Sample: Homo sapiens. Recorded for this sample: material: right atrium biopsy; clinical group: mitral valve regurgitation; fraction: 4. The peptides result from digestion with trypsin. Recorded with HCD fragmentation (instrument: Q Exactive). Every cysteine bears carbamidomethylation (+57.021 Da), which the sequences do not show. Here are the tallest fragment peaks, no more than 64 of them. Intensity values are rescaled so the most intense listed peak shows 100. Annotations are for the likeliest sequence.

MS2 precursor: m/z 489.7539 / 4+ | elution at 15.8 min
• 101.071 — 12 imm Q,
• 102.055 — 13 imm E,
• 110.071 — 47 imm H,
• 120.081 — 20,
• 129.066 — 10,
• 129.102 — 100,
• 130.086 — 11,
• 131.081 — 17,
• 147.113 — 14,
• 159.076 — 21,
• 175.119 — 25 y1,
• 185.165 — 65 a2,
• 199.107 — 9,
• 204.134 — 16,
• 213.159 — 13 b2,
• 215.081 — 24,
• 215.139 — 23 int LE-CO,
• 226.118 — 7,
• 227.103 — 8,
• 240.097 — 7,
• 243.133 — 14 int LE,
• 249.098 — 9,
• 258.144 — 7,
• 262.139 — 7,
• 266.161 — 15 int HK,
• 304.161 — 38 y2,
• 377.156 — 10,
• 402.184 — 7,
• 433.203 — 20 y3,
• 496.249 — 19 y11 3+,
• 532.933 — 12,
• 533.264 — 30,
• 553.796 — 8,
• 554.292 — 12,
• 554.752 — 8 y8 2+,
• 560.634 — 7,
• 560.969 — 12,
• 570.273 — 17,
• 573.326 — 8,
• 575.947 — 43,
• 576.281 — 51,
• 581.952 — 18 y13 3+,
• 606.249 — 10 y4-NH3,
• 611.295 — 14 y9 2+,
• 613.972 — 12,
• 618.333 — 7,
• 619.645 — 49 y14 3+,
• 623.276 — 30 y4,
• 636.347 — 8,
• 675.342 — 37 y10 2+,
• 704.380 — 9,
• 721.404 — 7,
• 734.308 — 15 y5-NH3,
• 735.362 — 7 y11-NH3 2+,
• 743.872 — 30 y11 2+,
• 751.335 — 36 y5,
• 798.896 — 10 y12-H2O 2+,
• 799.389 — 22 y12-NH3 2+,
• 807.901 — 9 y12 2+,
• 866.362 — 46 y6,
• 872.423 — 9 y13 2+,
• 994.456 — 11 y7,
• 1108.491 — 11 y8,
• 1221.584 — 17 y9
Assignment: VLEQHKLNKDQW(kyn)EER
Certainty: 90%
Modifications: oxidation to kynurenine on W12 | Bond coverage: 14 of 14 | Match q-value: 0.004 | Taxon: Homo sapiens | Neutral mass: 1954.986 Da